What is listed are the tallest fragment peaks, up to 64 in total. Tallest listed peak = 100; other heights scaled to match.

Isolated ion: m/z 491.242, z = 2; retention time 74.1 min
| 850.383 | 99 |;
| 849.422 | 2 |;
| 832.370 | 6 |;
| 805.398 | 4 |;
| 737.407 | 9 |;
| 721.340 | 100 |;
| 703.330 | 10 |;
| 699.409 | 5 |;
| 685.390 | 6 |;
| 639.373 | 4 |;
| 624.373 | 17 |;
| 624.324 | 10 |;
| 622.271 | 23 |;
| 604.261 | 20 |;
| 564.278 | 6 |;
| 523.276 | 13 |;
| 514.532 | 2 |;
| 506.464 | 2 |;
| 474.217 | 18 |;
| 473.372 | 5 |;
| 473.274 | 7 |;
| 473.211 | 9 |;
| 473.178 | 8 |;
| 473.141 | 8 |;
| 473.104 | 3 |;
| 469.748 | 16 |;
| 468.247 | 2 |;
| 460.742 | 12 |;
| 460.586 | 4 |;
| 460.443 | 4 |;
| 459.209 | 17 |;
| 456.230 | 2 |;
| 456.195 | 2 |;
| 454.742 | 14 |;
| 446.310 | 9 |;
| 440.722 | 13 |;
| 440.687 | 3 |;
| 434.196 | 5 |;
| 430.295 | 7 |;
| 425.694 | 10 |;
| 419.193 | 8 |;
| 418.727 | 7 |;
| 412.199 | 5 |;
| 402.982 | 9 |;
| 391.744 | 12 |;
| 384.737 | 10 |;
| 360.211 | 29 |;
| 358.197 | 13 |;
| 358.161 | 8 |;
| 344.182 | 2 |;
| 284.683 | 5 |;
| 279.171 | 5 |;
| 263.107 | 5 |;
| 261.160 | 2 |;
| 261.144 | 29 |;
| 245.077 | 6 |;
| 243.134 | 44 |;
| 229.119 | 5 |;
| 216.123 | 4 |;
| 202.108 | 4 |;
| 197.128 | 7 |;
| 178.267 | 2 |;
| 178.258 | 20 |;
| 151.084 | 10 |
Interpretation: DEITYVEL
Reliability: 99%
PTMs: none | Share of listed intensity explained: 56% | Cleavages seen: 6 of 7 | From protein: Heterogeneous nuclear ribonucleoprotein U (HNRNPU, Q00839) | Residues: 650-657 | Organism: Homo sapiens
Marked peaks: int VE = 229.119 | y2-H2O = 243.134 | b2 = 245.077 | y2 = 261.144 | int EIT = 344.182 | b3 = 358.161 | y3 = 360.211 | b4 = 459.209 | y4 = 523.276 | b5-H2O = 604.261 | b5 = 622.271 | y5 = 624.324 | b6-H2O = 703.330 | b6 = 721.340 | y6 = 737.407 | b7-H2O = 832.370 | b7 = 850.383

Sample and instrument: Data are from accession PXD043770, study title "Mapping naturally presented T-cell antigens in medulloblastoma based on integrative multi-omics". Organism(s): Homo sapiens. Sample conditions: material: brain tumor tissue; clinical group: medulloblastoma; extract: HLA class I immunoprecipitation (W6/32). Measurement was carried out with no protease digestion. The instrument in this experiment was Orbitrap Fusion Lumos; ions were fragmented by CID.